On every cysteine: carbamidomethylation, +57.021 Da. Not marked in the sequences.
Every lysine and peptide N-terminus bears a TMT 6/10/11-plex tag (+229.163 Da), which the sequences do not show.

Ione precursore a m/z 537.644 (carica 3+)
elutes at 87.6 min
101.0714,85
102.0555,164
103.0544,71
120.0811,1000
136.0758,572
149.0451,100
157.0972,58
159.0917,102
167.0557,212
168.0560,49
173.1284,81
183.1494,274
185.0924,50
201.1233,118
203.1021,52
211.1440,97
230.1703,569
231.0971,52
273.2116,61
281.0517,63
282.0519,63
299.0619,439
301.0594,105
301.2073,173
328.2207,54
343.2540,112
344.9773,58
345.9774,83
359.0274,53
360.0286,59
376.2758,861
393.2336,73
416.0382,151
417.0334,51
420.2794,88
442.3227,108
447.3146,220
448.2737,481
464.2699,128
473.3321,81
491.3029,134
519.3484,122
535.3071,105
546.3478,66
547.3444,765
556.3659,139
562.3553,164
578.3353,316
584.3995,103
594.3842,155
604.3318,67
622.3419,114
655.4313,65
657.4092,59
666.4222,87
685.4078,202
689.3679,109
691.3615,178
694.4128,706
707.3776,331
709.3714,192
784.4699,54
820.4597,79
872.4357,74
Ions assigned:
- 376.2758: y1
- 491.3029: y2
- 578.3353: y3
- 707.3776: y4
- 820.4597: y5
- 301.2073: b1
- 448.2737: b2
- 547.3444: b3
- 694.4128: b4
- 689.3679: y4-H2O
- 273.2116: a1
- 420.2794: a2
- 519.3484: a3
- 666.4222: a4
- 183.1494: PI-CO internal
- 211.1440: PI internal
- 102.0555: immonium E
- 120.0811: immonium F
- 230.1703: intact tag
Sequence: AFVFPIESDK (very strong, 99%)
Formula: C71[13C]8H121N13[15N]2O20; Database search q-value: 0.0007; Protein match: Pentraxin family member (CRP, A0ABI7XJI2); Protein positions: 27-36; Taxon: Felis catus

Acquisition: The material is from Felis catus. Sample details: material: serum. Protease used: trypsin. MS/MS acquired on Q Exactive.